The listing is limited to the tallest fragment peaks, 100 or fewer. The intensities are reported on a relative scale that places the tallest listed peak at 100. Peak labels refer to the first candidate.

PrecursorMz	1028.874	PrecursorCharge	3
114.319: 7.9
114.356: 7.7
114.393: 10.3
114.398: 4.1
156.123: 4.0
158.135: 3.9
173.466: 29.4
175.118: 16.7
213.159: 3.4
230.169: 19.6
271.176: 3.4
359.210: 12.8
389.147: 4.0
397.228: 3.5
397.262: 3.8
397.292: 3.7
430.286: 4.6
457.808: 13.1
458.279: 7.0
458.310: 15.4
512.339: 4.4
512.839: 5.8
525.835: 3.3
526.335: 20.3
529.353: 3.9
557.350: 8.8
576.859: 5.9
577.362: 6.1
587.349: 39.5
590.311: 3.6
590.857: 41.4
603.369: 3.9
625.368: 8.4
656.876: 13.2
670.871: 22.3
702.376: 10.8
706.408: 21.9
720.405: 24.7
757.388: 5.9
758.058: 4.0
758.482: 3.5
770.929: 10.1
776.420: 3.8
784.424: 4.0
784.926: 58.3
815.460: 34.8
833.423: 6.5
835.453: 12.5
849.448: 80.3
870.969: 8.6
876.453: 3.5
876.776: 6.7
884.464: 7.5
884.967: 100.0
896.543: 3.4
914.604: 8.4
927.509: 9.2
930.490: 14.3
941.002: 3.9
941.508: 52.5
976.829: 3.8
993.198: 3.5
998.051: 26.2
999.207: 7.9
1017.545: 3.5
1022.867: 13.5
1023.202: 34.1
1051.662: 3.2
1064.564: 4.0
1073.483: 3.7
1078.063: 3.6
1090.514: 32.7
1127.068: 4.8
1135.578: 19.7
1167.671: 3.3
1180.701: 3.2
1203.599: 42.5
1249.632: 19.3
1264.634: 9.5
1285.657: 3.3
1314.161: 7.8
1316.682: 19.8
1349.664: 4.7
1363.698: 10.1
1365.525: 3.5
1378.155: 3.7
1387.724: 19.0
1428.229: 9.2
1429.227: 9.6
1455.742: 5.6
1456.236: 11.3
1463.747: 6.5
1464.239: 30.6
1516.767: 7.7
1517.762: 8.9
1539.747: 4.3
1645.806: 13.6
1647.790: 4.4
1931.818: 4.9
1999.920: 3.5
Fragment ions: 175.118 = y1 | 213.159 = internal VI | 230.169 = whole tag | 271.176 = y2-NH3 | 359.210 = b1 | 389.147 = internal EC[Carbamidomethyl]V | 430.286 = a2 | 457.808 = b4^2 | 458.279 = b2 | 458.310 = y4 | 526.335 = b5^2 | 529.353 = a3 | 557.350 = b3 | 587.349 = y5 | 590.857 = b6^2 | 670.871 = b7^2 | 702.376 = y6 | 720.405 = b8^2 | 776.420 = b9-NH3^2 | 784.926 = b9^2 | 815.460 = y7 | 849.448 = b10^2 | 876.453 = b11-NH3^2 | 884.967 = b11^2 | 914.604 = b4 | 930.490 = y8 | 941.508 = b12^2 | 998.051 = b13^2 | 1022.867 = parent-H2O^3 | 1023.202 = parent-NH3^3 | 1051.662 = b5 | 1073.483 = y9-NH3 | 1078.063 = b14^2 | 1090.514 = y9 | 1127.068 = b15-NH3^2 | 1135.578 = b15^2 | 1180.701 = b6 | 1203.599 = y10 | 1249.632 = b17^2 | 1264.634 = y19^2 | 1314.161 = b18^2 | 1316.682 = y11 | 1349.664 = b19^2 | 1363.698 = y21^2 | 1387.724 = y12 | 1455.742 = b21^2 | 1456.236 = b21^2 iso1 | 1516.767 = y13 | 1517.762 = y13 iso1 | 1645.806 = y14
What it could be:
1. [TMT6plex]-EVVK[TMT6plex]HEC[Carbamidomethyl]VEEAILC[Carbamidomethyl]DIDEAVIR, probability 99%
Formula: C127[13C]8H224N32[15N]2O43S2 | Share of listed intensity explained: 73% | Cleavages seen: 20 of 21 | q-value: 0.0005 | Protein: Spermidine synthase-like protein (CTHT_0062570, G0SE62) | Order taken from the database: V20-I21

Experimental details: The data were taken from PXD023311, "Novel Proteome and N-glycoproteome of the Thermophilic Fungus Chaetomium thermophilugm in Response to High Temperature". The sample originates from Thermochaetoides thermophila. Conditions of this sample: strain: CGMCC 3.17990; material: mycelium; medium: CCM medium; time: 3 days growth; temperature: 30, 50 and 55 °C mixed in one TMT set; fraction: 5. Digestion enzyme: trypsin. Instrument: Q Exactive Plus (fragmentation by HCD).